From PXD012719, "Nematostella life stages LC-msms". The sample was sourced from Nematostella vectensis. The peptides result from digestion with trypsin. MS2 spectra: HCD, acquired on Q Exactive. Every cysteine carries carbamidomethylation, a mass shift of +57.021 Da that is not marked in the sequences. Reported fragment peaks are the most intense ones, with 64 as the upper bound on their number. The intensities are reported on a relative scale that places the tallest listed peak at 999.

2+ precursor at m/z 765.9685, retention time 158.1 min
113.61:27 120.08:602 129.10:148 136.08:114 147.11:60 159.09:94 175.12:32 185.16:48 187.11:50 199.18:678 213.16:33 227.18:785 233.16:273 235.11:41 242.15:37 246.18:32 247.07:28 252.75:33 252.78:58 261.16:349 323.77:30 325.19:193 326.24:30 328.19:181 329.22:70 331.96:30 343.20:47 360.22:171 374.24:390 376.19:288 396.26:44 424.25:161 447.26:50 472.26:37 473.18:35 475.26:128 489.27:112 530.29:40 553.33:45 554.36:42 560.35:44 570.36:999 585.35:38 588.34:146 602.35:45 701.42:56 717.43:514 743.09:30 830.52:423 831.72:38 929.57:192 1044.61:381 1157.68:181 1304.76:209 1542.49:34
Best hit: ILFLDVLFPLNVK - 0.99
Formula: C77H123N15O17
Calculated mass: 1529.9221 Da
Share of listed intensity explained: 86%
Cleavages seen: 10 of 12
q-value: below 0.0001
Residues whose order the peaks leave open: P9-L10
Assignments:
| m/z | ion |
|---|---|
| 120.08 | imm(F) |
| 129.10 | y(1)-H2O |
| 147.11 | y(1) |
| 185.16 | internal VL-CO |
| 199.18 | a(2) |
| 213.16 | internal VL |
| 227.18 | b(2) |
| 233.16 | internal LF-CO |
| 246.18 | y(2) |
| 261.16 | internal LF |
| 325.19 | internal PLN |
| 328.19 | internal LDV |
| 343.20 | y(3)-NH3 |
| 360.22 | y(3) |
| 374.24 | b(3) |
| 376.19 | internal FLD |
| 424.25 | internal PLNV |
| 472.26 | internal FPLN |
| 475.26 | internal FLDV |
| 489.27 | internal LFLD |
| 553.33 | y(5)-NH3 |
| 570.36 | y(5) |
| 602.35 | b(5) |
| 701.42 | b(6) |
| 717.43 | y(6) |
| 830.52 | y(7) |
| 929.57 | y(8) |
| 1044.61 | y(9) |
| 1157.68 | y(10) |
| 1304.76 | y(11) |